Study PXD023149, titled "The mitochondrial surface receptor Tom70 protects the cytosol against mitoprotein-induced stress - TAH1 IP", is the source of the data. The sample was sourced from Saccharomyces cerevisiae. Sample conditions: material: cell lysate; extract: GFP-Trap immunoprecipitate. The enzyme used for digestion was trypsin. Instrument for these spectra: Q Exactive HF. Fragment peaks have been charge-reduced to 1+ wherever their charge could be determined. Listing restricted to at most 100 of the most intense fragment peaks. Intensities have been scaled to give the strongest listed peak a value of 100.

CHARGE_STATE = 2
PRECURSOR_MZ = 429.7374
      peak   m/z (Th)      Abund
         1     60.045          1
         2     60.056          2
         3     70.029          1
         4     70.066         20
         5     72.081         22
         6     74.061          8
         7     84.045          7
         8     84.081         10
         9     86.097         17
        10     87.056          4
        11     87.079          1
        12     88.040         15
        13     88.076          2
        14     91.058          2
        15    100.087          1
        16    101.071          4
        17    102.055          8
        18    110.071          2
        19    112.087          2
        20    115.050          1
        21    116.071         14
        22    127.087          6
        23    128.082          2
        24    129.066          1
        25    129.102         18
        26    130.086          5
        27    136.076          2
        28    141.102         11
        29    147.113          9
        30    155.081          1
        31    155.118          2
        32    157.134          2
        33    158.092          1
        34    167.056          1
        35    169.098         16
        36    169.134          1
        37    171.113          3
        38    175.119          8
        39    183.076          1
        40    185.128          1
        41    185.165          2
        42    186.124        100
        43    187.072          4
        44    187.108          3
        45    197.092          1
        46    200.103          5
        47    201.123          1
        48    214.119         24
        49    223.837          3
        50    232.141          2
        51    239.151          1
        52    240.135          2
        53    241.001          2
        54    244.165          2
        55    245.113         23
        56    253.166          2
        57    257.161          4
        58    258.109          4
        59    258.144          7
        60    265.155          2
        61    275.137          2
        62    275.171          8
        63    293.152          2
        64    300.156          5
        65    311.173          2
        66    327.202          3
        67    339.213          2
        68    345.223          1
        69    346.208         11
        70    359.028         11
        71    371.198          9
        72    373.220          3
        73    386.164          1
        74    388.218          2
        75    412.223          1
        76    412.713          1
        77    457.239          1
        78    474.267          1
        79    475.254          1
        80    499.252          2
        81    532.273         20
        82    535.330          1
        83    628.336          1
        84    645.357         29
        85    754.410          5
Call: NVLGEAQK
Confidence: 99%
Elemental formula: C36H63N11O13
Backbone bonds with an ion: 6 of 7
Protein: Immunoglobulin G-binding protein A (spa, P38507)
Residues: 77-84
Taxon: Staphylococcus aureus
Neutral mass: 857.460 Da
Order taken from the database: N1-V2
Annotation: 186.124 [a2] | 645.357 [y6] | 214.119 [b2] | 72.081 [Imm-V] | 532.273 [y5] | 129.102 [y1-18] | 86.097 [Imm-L/I] | 346.208 [y3] | 84.081 [Imm-K-17] | 147.113 [y1] | 275.171 [y2] | 102.055 [Imm-E] | 258.144 [y2-17] | 84.045 [Imm-E-18] | 200.103 [internal AQ] | 130.086 [y1-17] | 300.156 [internal LGE] | 258.109 [internal GEA] | 187.072 [internal GE] | 257.161 [y2-18] | 87.056 [a1] | 101.071 [Imm-Q] | 171.113 [internal LG] | 327.202 [b3] | 386.164 [internal GEAQ] | 457.239 [y4-18] | 475.254 [y4] | 197.092 [b2-17] | 628.336 [y6-17]